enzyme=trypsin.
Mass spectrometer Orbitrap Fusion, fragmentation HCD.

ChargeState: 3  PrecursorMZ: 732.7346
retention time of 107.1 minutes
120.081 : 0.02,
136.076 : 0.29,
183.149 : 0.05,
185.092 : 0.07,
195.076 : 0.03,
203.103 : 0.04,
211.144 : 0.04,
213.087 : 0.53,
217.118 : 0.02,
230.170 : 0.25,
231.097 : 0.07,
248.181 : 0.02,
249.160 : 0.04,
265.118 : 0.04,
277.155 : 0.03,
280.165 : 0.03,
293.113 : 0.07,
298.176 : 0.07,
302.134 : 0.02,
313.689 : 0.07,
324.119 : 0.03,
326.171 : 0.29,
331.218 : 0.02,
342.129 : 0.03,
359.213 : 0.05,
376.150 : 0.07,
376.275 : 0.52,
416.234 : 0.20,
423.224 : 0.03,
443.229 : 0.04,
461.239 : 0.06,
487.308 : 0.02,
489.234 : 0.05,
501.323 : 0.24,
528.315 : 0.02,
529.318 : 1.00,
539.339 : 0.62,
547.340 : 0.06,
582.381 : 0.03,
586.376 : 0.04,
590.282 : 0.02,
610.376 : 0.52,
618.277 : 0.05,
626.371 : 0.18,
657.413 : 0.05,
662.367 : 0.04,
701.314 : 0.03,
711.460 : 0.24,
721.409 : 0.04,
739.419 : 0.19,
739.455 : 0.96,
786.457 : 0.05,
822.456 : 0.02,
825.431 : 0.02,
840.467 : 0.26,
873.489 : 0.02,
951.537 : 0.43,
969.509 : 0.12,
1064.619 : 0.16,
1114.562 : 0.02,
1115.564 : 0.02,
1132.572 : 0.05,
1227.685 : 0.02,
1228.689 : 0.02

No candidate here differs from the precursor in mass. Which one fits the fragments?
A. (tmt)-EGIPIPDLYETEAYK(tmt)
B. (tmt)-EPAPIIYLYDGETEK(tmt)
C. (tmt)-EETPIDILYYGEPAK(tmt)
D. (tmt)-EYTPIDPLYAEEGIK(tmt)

(A)

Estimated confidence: near certain, 99%
Labelled peaks: {"y1": 376.275, "y2": 539.339, "y3": 610.376, "y4": 739.419, "y5": 840.467, "y6": 969.509, "y7": 1132.572, "b1": 359.213, "b2": 416.234, "b3": 529.318, "b4": 626.371, "b5": 739.455, "b7": 951.537, "b8": 1064.619, "b9": 1227.685, "y4-H2O": 721.409, "y5-H2O": 822.456, "y7-H2O": 1114.562, "y12-H2O²⁺": 825.431, "a1": 331.218, "a3": 501.323, "a5": 711.460, "int(IP-CO)": 183.149, "int(PD-CO)": 185.092, "int(ET-CO)": 203.103, "int(IP)": 211.144, "int(PD)": 213.087, "int(ET)": 231.097, "int(LY-CO)": 249.160, "int(YE-CO)": 265.118, "int(LY)": 277.155, "int(YE)": 293.113, "int(TEA)": 302.134, "int(IPD)": 326.171, "int(PIPD)": 423.224, "int(PDLY)": 489.234, "int(PDLYE)": 618.277, "Y immonium": 136.076, "intact tag": 230.170, "y7-H2O isotope": 1115.564, "b9 isotope": 1228.689}